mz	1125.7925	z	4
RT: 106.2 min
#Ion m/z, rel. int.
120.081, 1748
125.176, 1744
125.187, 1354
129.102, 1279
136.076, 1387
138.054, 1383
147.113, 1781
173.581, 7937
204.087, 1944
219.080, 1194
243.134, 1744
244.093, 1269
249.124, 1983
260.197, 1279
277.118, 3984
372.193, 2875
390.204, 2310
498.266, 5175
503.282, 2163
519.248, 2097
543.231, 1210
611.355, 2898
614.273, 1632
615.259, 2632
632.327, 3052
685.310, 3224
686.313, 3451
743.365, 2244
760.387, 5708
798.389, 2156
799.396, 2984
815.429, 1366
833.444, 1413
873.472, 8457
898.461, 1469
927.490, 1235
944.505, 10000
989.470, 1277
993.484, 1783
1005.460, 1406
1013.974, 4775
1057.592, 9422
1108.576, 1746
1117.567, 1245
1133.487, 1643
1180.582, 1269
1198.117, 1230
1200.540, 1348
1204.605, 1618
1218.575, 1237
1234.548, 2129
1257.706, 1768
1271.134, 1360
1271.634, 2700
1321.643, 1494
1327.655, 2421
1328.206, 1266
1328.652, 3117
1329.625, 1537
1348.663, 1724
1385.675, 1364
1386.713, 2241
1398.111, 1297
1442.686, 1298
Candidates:
1. EFLEPDSWETLDQQQLFTEDELKEYESIIAIQENELK: 90%
PTMs: none | Monoisotopic mass: 4499.1432 Da | Explained intensity: 50% | Bond coverage: 14 of 36 | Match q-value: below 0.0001 | Protein: Nucleobindin-2 (Nucb2, P81117) | Location: 326-362 | Protein's organism: Mus musculus
Identified fragments: y1 = 147.11; y2 = 260.20; y4 = 503.28; y5 = 632.33; y6 = 760.39; y7 = 873.47; y8 = 944.51; y9 = 1057.59; y11 = 1257.71; y21^2 = 1271.13; b2 = 277.12; b3 = 390.20; b4 = 519.25; b9 = 1133.49; y1-H2O = 129.10; y6-NH3 = 743.37; y8-NH3 = 927.49; b3-H2O = 372.19; a2 = 249.12; internal LE = 243.13; internal DQ = 244.09; internal QQQL = 498.27; immonium F = 120.08; immonium Y = 136.08; y21^2 M+1 = 1271.63

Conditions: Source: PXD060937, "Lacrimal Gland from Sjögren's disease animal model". Sampled organism(s): Mus musculus. Sample conditions: material: lacrimal gland; strain: BALB/c; health: healthy control; time: 38 weeks of age; extract: urea lysate, S-Trap tryptic digest. Proteins were subjected to digestion with trypsin. The instrument was Orbitrap Fusion ETD, and the fragmentation method was HCD.